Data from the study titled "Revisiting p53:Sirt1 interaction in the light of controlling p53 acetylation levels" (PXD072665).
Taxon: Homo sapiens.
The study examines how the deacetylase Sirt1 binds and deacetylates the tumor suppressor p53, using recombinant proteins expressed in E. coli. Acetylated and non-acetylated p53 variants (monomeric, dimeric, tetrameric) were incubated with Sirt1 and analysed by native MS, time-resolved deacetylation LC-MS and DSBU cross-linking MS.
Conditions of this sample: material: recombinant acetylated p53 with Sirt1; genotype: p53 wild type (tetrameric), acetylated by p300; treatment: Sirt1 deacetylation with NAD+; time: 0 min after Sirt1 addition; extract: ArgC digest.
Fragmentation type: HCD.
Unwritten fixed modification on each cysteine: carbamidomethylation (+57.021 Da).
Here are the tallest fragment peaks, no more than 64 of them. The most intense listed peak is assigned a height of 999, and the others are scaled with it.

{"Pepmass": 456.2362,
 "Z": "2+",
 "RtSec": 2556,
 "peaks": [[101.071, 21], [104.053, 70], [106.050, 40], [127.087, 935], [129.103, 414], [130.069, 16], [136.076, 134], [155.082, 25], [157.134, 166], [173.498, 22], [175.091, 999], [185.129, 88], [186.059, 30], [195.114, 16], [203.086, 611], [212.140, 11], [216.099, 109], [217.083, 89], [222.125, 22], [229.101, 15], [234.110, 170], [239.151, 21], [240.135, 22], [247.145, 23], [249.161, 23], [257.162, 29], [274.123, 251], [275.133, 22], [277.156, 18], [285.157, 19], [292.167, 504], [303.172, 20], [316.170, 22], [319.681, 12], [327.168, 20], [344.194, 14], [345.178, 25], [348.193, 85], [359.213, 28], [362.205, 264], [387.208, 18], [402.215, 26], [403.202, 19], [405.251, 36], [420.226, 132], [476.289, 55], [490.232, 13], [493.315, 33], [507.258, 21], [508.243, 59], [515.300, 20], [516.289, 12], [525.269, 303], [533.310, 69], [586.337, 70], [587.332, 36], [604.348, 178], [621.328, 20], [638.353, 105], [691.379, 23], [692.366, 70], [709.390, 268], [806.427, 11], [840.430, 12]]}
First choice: AMAIYKQS - near certain, 99%
Mass error: -0.4 ppm | Bond coverage: 7 of 7 | Cleavage: one end was not made by the enzyme
Assignments: 175.091: a2 | 203.086: b2 | 292.167: internal YK | 525.269: y4 | 709.390: y6 | 362.205: y3 | 274.123: b3 | 234.110: y2 | 157.134: internal AI-28 | 136.076: Y immonium | 420.226: internal YKQ | 216.099: y2-18 | 638.353: y5 | 217.083: y2-17 | 185.129: internal AI | 348.193: internal AIY | 692.366: y6-17 | 104.053: M immonium | 533.310: internal IYKQ | 508.243: y4-17 | 476.289: internal AIYK | 106.050: y1 | 405.251: internal IYK | 257.162: internal KQ | 359.213: a4 | 345.178: y3-17 | 249.161: internal IY-28 | 691.379: y6-18 | 316.170: internal MAI | 101.071: Q immonium | 507.258: y4-18 | 621.328: y5-17 | 277.156: internal IY | 387.208: b4 | 344.194: y3-18 | 840.430: y7 | 319.681: y5^2 | 806.427: b7